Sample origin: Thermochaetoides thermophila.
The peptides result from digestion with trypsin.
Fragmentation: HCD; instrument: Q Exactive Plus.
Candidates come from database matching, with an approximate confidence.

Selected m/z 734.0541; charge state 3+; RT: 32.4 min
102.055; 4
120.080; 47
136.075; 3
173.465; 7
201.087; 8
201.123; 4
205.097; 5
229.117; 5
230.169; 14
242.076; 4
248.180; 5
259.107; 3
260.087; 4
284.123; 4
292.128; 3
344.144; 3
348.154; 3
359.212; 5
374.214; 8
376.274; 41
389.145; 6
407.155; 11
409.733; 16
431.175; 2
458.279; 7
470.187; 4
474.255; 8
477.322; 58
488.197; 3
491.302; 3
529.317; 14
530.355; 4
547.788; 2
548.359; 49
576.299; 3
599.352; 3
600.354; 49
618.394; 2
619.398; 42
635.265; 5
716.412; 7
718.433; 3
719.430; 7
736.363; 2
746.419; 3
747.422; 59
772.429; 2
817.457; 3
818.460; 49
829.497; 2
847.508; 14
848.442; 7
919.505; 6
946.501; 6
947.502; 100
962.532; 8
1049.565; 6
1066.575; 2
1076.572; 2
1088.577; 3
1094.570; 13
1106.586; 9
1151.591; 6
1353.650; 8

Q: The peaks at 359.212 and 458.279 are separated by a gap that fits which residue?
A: Gap 99.067: valine (V), residue mass 99.068.

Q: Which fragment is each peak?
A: 947.502 = b7; 747.422 = b5; 477.322 = y2; 818.460 = b6; 600.354 = b4; 548.359 = y3; 120.080 = Imm-F; 619.398 = y4; 376.274 = y1; 529.317 = b3; 230.169 = cleaved tag; 847.508 = y6; 1094.570 = b8; 407.155 = internal FGSD; 1106.586 = y9; 1353.650 = b11; 962.532 = y7; 201.087 = internal AQ(+0.98); 719.430 = a5; 716.412 = y5-H2O; 458.279 = b2; 919.505 = a7; 1151.591 = b9; 1049.565 = y8; 229.117 = internal DL; 205.097 = internal FG; 359.212 = b1; 242.076 = internal GSD-H2O; 102.055 = Imm-E; 201.123 = internal DL-CO; 260.087 = internal GSD; 348.154 = internal FAQ(+0.98); 1088.577 = y9-H2O; 344.144 = internal DLD; 292.128 = internal FGS; 431.175 = internal SDLD; 1066.575 = a8; 829.497 = y6-H2O

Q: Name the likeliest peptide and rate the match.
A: (+229.16)-EVAAFAQ(+0.98)FGSDLDAATK(+229.16)
Confidence: high, 99%